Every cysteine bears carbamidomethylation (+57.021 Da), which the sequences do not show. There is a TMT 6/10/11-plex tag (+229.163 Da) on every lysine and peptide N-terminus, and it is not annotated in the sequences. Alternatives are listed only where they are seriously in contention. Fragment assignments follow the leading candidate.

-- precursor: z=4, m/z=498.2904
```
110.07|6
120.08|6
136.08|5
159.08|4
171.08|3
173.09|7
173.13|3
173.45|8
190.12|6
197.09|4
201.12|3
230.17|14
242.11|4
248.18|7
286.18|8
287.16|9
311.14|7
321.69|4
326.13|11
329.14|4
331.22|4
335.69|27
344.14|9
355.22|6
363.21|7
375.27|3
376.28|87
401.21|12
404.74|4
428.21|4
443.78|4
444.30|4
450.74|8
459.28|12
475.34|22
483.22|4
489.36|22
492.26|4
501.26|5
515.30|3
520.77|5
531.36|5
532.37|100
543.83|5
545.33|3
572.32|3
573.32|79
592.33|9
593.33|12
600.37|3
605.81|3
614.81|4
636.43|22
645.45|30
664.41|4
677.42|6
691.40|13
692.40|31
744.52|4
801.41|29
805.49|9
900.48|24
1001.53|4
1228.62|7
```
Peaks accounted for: 376.28 y1 +K | 475.34 y2 +V | 532.37 y3 +G | 645.45 y4 +L | 744.52 y5 +V | 331.22 b1 +T | 459.28 b2 +Q | 573.32 b3 +N | 801.41 b5 +PM | 900.48 b6 +V | 1001.53 b7 +T | 1228.62 b10-H2O | 545.33 a3 | 159.08 internal-TG | 173.13 internal-VT-CO | 201.12 internal-VT | 230.17 intact tag
Candidates:
1. TQNPMVTGTSVLGVK: high, 99%
PTMs: only the fixed ones | Elemental formula: C81[13C]8H154N20[15N]2O26S | Calculated monoisotopic mass: 1989.1334 Da | Intensity explained: 55% | Precursor neutral mass: 1989.132 Da

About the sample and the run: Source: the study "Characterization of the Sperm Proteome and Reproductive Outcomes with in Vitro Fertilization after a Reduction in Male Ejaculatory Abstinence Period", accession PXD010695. The specimen is from Homo sapiens. Cleavage enzyme: trypsin. Note that the data were acquired on Orbitrap Fusion with HCD fragmentation.